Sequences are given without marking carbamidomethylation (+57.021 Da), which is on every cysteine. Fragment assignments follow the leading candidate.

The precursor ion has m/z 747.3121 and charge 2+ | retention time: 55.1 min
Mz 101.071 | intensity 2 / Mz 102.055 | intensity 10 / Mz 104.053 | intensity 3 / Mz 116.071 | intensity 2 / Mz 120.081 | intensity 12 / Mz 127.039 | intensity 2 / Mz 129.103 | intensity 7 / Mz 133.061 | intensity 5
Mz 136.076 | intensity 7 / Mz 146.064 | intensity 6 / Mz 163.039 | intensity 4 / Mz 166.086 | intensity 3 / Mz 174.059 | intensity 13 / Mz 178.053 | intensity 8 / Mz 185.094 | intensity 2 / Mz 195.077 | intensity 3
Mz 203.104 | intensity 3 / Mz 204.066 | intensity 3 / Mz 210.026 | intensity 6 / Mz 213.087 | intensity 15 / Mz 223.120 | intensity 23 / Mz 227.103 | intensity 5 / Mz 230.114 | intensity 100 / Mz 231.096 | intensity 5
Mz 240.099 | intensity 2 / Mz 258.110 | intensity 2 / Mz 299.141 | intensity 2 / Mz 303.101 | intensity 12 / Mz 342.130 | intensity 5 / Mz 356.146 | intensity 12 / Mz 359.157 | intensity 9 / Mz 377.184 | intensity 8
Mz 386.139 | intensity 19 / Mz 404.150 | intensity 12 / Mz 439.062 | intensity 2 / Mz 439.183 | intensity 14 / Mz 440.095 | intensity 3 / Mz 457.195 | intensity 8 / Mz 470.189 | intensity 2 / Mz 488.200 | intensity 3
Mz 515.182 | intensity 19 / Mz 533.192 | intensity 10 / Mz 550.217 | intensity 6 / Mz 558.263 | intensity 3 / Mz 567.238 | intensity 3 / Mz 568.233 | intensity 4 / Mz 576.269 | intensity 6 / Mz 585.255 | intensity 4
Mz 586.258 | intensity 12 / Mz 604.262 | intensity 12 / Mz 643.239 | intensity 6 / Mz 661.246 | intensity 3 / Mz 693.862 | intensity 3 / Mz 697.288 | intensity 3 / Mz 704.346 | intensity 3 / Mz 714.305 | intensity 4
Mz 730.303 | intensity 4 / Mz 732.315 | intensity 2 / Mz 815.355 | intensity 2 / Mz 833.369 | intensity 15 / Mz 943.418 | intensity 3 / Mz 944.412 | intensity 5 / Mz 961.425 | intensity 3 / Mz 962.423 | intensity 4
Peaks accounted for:
y1: 133.061
y2: 230.114
y3: 377.184
y7: 833.369
y8: 961.425
b1: 174.059
b2: 303.101
b3: 404.150
b4: 533.192
b5: 661.246
y2-NH3: 213.087
y7-H2O: 815.355
y8-H2O: 943.418
b3-H2O: 386.139
b4-H2O: 515.182
b5-H2O: 643.239
a1: 146.064
internal-ET-CO: 203.104
internal-PE: 227.103
internal-ET: 231.096
internal-EQ-H2O: 240.099
internal-EQ: 258.110
internal-PEE: 356.146
internal-TEQ: 359.157
internal-PEET: 457.195
internal-ETEQ: 488.200
internal-PEETF: 604.262
Q immonium: 101.071
E immonium: 102.055
M immonium: 104.053
F immonium: 120.081
Sequences that fit:
1. [+42.0106]-METEQPEETFPN 0.99
Mods: acetylation on the N-terminus | Chemical formula: C63H92N14O26S | Mass error: +4.6 ppm | Source protein: Heterogeneous nuclear ribonucleoprotein K (HNRNPK, P61978) | Position in protein: 1-12 | Organism: Homo sapiens | Neutral mass: 1492.610 Da | Residues whose order the peaks leave open: P6-T9

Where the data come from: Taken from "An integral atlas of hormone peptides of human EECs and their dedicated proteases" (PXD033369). The sample originates from Homo sapiens. Recorded for this sample: genotype: CPE knockout. Keep in mind that nobody digested this sample with a protease before measuring it. Data acquired on Orbitrap Exploris 480.